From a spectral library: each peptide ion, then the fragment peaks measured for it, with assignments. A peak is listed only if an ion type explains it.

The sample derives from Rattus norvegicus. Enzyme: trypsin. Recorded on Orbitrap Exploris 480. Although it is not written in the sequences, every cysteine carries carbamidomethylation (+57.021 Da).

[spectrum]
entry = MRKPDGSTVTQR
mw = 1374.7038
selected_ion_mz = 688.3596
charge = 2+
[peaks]
175.119 [79] y1
271.122 [48] b2-NH3
288.149 [28] b2
387.197 [15] y3-NH3
416.242 [17] b3
544.788 [20] y10++
628.324 [83] b5
679.352 [28] prec-H2O++
679.848 [72] prec-NH3++
748.395 [99] y7
960.469 [100] y9
972.488 [12] b9
1088.572 [44] y10
1173.597 [12] a11
1201.590 [15] b11
Conf.: near certain

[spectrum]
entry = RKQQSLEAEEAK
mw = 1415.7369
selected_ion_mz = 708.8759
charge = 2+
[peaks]
129.102 [100] y1-H2O
147.113 [61] y1
218.150 [83] y2
347.191 [25] y3
526.776 [11] b9-H2O++
535.781 [12] b9++
541.319 [10] b4
600.304 [48] b10++
699.866 [24] prec-H2O++
700.363 [33] prec-NH3++
870.471 [29] b7
941.511 [31] b8
1042.555 [10] a9
1070.557 [45] b9
1171.599 [16] a10
1199.601 [64] b10
1242.632 [22] y11-H2O
1270.625 [25] b11
Conf.: near certain